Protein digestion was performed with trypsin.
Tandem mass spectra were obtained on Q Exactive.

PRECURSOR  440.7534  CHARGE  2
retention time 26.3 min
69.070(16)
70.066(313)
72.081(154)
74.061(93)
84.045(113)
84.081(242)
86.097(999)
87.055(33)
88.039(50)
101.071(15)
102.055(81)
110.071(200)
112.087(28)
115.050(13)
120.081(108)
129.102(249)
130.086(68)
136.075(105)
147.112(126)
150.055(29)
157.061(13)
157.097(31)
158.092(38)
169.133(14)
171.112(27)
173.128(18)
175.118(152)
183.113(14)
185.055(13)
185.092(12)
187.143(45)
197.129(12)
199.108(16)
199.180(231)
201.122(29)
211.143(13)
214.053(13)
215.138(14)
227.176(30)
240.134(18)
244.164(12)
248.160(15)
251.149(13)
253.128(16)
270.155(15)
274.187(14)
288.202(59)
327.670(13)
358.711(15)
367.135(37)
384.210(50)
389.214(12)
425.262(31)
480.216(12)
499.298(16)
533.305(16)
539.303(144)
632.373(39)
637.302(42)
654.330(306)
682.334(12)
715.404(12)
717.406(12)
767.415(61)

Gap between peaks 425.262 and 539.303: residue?
For a gap of 114.041, the match is asparagine (N), with residue mass 114.043.

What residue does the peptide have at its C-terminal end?
The residue is arginine (R).

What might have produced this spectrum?
LIDNHLR
Reliability: secure, 99%

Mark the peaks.
L/I immonium at 86.097, y5 at 654.330, a2 at 199.180, H immonium at 110.071, y1 at 175.118, y4 at 539.303, y6 at 767.415, y2 at 288.202, D immonium at 88.039, y6(2+) at 384.210, y5-17 at 637.302, y1-17 at 158.092, int(DNH) at 367.135, N immonium at 87.055, y3 at 425.262, b2 at 227.176, R-17 immonium at 112.087, y4(2+) at 270.155, int(HL) at 251.149, y5(2+) at 327.670, int(IDNH) at 480.216